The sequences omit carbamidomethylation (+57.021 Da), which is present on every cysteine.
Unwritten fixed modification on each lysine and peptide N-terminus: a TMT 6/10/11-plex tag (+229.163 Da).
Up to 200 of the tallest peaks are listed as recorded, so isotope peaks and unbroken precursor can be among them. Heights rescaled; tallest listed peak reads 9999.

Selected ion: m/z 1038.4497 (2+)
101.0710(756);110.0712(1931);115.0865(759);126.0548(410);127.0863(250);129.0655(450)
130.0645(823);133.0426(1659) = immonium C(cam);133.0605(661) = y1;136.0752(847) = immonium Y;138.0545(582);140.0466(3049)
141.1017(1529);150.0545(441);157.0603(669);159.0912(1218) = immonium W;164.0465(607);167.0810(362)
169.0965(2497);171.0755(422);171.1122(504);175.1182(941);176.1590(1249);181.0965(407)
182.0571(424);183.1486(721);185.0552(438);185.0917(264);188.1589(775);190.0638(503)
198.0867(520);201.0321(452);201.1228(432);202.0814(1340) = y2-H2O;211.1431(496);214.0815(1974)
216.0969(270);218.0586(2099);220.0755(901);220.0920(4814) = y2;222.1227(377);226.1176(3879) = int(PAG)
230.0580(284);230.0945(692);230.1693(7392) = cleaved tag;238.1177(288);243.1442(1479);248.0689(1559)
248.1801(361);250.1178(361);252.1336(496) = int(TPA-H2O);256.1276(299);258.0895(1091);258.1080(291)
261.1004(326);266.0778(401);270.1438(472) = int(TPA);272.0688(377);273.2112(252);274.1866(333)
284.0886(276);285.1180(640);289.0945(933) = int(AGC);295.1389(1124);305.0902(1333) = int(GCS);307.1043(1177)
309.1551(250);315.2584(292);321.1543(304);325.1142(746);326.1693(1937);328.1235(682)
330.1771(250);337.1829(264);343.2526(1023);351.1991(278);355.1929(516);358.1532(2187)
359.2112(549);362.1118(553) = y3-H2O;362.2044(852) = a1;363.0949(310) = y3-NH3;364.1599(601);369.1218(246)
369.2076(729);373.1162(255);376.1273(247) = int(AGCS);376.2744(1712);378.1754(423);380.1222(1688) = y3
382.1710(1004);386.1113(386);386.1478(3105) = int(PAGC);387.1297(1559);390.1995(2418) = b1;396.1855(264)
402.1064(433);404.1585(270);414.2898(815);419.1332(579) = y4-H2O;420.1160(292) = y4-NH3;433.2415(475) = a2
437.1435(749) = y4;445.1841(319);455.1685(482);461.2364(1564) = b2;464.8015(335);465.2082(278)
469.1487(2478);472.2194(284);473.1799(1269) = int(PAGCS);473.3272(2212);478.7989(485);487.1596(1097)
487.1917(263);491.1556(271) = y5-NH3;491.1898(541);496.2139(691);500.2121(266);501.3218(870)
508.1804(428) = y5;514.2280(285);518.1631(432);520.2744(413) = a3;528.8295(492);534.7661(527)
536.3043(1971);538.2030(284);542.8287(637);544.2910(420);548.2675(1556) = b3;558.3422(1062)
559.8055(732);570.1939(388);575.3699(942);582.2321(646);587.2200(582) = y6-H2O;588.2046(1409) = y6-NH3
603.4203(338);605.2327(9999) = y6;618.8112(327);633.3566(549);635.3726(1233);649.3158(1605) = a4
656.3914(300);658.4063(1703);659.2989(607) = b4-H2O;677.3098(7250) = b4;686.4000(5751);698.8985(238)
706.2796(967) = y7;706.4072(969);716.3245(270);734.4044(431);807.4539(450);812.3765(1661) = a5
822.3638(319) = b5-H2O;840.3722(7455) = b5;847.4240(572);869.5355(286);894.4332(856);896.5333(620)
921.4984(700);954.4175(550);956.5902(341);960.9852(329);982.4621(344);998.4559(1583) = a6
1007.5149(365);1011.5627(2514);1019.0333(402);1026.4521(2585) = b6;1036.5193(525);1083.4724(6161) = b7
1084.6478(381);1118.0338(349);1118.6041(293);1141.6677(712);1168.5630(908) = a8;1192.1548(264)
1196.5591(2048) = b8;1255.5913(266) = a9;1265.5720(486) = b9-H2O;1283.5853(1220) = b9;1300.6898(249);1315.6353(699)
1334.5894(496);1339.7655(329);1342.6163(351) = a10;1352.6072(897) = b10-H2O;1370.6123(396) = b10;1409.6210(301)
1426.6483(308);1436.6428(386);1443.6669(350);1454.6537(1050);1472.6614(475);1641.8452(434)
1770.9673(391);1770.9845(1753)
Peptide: CASEYWGLSSTPAGCSN, probability 99%
Mods: only the fixed ones
Elemental formula: C84[13C]4H131N22[15N]O31S2
Mass error: -3.8 ppm
Intensity explained: 46%
Bond coverage: 16 of 16
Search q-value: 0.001
Protein: Laminin subunit beta-1 (NEMVEDRAFT_v1g187372, A7S9X8)
Neutral mass: 2074.885 Da
Termini: one end was not made by the enzyme

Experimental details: Species of origin: Nematostella vectensis. The sample: material: decellularized mesoglea (extracellular matrix). Digestion was done with trypsin. Data were collected on Q Exactive.